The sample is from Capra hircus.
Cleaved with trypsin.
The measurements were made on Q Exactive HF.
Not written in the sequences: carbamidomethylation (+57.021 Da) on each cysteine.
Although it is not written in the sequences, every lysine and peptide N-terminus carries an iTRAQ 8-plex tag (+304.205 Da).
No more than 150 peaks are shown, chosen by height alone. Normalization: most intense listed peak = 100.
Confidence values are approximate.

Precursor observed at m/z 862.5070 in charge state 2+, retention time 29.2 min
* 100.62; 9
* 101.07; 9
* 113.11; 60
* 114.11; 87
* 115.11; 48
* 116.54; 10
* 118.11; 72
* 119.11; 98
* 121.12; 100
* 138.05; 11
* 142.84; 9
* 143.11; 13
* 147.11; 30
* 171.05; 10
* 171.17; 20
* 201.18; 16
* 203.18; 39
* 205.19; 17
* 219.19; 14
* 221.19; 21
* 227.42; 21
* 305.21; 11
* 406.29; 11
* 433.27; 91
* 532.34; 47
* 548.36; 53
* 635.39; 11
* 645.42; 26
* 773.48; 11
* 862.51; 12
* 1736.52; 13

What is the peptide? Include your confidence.
QVLQSTQSPK (confidence 0.99)

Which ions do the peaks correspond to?
tag reporter: 113.11
tag reporter: 114.11
tag reporter: 115.11
tag reporter: 118.11
tag reporter: 119.11
tag reporter: 121.12
tag ion: 305.21
b1: 433.27
b2: 532.34
y2: 548.36
y3: 635.39
b3: 645.42
b4: 773.48

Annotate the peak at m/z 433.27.
That peak, m/z 433.27, is b1: the first residue (Q), charge 1+.

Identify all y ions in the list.
y2 and y3.